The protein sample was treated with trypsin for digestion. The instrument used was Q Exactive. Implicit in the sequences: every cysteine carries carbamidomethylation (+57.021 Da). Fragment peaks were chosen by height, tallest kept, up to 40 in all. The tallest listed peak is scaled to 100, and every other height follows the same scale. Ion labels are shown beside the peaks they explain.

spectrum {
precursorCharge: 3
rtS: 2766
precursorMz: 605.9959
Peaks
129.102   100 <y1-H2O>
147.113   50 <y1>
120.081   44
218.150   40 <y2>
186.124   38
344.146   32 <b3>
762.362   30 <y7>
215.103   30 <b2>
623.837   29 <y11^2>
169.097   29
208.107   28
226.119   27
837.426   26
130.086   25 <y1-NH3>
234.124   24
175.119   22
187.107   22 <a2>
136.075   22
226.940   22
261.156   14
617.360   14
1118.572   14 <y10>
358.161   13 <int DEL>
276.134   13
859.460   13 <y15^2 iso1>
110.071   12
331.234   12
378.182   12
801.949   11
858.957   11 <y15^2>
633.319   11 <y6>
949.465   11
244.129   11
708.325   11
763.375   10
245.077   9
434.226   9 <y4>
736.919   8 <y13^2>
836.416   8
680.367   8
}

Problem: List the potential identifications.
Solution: VDELIKDKIEAQSEAK [near certain]